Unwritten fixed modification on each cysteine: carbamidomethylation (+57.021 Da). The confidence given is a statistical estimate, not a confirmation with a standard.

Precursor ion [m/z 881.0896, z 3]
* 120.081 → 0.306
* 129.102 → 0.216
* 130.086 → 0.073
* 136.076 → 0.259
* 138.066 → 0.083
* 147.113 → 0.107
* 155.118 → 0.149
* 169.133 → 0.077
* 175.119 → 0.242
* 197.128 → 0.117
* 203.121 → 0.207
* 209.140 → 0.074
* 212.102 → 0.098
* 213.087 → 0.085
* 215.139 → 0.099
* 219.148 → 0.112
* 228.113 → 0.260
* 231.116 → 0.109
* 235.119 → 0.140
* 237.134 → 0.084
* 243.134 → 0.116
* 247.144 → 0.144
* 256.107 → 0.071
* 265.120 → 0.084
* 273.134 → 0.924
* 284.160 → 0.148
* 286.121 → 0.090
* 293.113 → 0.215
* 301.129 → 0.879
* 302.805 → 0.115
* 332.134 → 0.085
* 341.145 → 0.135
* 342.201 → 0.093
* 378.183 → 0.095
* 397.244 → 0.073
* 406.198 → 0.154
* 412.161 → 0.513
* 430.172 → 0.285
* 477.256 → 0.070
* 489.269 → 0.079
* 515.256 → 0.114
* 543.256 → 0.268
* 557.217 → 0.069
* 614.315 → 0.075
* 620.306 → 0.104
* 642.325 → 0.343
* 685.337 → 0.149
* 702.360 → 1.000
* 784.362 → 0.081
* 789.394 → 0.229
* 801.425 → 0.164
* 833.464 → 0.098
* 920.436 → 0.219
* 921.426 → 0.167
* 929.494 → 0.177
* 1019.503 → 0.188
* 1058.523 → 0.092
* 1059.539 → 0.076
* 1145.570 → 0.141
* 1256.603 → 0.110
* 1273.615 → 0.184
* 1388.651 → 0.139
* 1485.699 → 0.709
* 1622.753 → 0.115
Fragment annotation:
702.360 → y6
273.134 → a2
301.129 → b2
1485.699 → y13
412.161 → b3-H2O
642.325 → b5
120.081 → immonium F
430.172 → b3
543.256 → b4
136.076 → immonium Y
175.119 → y1
789.394 → b6
920.436 → b7
293.113 → int YE
203.121 → int MV-CO
1019.503 → b8
1273.615 → y11
929.494 → y8
801.425 → y7
406.198 → int YEI
685.337 → y6-NH3
247.144 → int VF
1145.570 → y10
235.119 → int HP
1388.651 → y12
341.145 → int PDQ
197.128 → int VP
243.134 → int EI
1622.753 → y14
219.148 → int VF-CO
1256.603 → y11-NH3
231.116 → int MV
215.139 → int EI-CO
378.183 → int VFM
342.201 → int EIV
1058.523 → y9
286.121 → int PGM
213.087 → int PD
237.134 → int VH
265.120 → int YE-CO
489.269 → int EIVF
169.133 → int VP-CO
209.140 → int VH-CO
477.256 → int VFMV
557.217 → int PDQSE
Best match: HYEIVFMVHPDQSEQVPGMIER - almost certain
PTMs: none | Molecular formula: C117H177N31O35S2 | Calculated mass: 2640.2465 Da | Matched intensity: 82% | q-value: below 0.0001 | Protein: Small ribosomal subunit protein bS6 (rpsF, B4F275) | Protein's organism: Proteus mirabilis | Observed mass: 2640.247 Da | Stretches of unproven order: H1-Y2, P17-E21

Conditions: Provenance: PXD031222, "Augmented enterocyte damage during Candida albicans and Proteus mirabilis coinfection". The study's record names Candida albicans and Proteus mirabilis HI4320. The proteins had been digested by trypsin. Spectra were acquired on Q Exactive HF.